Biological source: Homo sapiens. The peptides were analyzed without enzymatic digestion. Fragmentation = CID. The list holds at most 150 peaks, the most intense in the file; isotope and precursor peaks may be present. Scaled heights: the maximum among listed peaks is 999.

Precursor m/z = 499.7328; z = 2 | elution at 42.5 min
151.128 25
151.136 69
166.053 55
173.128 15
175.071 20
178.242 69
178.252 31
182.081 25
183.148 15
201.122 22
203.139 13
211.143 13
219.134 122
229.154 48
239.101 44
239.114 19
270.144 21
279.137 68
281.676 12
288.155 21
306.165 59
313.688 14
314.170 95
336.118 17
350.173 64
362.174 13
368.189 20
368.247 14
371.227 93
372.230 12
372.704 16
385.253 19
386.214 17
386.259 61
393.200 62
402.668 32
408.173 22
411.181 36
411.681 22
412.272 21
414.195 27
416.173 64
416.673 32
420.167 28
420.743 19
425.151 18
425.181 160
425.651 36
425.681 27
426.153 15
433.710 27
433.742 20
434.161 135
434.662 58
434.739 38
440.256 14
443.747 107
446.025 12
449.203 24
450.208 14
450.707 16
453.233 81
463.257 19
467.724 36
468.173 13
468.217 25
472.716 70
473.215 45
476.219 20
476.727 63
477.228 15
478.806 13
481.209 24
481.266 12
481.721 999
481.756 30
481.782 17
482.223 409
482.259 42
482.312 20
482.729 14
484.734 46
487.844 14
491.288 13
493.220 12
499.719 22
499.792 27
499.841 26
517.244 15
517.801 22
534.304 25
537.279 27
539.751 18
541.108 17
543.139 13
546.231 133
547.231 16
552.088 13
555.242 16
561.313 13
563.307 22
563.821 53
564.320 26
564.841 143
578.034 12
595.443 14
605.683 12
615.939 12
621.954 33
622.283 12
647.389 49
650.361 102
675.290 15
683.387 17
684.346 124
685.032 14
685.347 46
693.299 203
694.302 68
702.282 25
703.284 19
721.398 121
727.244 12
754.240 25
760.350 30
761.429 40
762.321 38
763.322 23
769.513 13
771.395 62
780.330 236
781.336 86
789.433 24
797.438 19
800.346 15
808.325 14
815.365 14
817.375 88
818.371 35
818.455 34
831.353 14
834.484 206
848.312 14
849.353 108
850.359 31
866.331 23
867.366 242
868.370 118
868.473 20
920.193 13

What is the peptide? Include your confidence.
THSGYFSSL
Confidence in the match: 99%

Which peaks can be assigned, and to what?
[(867.366, "b8"), (780.330, "b7"), (693.299, "b6"), (425.181, "b8-H2O(2+)"), (546.231, "b5"), (219.134, "y2"), (868.370, "b8 M+1"), (849.353, "b8-H2O"), (781.336, "b7 M+1"), (453.233, "y4"), (694.302, "b6 M+1"), (306.165, "y3"), (762.321, "b7-H2O"), (850.359, "b8-H2O M+1"), (760.350, "y7"), (425.681, "b8-H2O(2+) M+1"), (449.203, "y8(2+)"), (763.322, "b7-H2O M+1"), (201.122, "y2-H2O"), (288.155, "y3-H2O"), (239.114, "b2"), (547.231, "b5 M+1"), (675.290, "b6-H2O")]
Apparently also in the isolation window: THAVQIALM(+15.99) (2+, m/z 500.27): y1 166.053, y2 279.137, y3 350.173, y4 463.257, b5 537.279, b6 650.361, b7 721.398, b8 834.484